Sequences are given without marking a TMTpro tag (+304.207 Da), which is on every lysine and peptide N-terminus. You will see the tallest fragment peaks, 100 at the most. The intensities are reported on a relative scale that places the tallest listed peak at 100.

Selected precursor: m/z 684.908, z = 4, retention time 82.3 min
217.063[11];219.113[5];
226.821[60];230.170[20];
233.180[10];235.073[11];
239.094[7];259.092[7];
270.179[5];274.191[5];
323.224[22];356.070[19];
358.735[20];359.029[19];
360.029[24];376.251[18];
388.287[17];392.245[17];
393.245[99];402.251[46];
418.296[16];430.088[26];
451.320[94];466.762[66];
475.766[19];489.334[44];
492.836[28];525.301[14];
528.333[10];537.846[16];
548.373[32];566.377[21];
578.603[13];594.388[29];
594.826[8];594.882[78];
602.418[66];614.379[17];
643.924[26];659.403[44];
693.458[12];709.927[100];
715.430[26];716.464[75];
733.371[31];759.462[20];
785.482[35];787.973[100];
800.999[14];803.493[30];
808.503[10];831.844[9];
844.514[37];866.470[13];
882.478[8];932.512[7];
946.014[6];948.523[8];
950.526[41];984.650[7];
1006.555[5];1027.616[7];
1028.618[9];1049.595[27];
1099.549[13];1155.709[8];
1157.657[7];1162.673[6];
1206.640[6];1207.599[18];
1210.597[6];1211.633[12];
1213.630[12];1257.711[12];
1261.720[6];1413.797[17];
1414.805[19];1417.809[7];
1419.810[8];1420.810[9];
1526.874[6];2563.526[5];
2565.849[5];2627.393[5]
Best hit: ALLNSM[+15.9949]VIGVTEGFTKK
Certainty: 0.99
Chemical formula: C105[13C]21H213N23[15N]6O34S
Monoisotopic mass: 2735.6077 Da
Cleavages seen: 15 of 16
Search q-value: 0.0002
Order not shown by the fragments: T15-K16
Marked peaks: y(1) = 451.320 | y(3) 2+ = 492.836 | y(4) 2+ = 566.377 | y(5) 2+ = 594.882 | y(6) 2+ = 659.403 | y(7) 2+ = 709.927 | y(8) 2+ = 759.462 | y(9) 2+ = 787.973 | y(10) 2+ = 844.514 | b(1) = 376.251 | b(2) = 489.334 | b(3) = 602.418 | b(4) = 716.464 | b(5) = 803.493 | b(6) = 950.526 | b(7) = 1049.595 | b(8) = 1162.673 | b(11) = 1419.810 | b(5)-H2O = 785.482 | b(6)-H2O = 932.512 | b(9)-CH4SO = 1155.709 | int(SM[+15.9949]-H2O) = 217.063 | int(SM[+15.9949]) = 235.073 | int(VIG) = 270.179 | b(11) iso1 = 1420.810

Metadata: The proteins were cleaved with trypsin. Analysis was carried out on Orbitrap Fusion Lumos.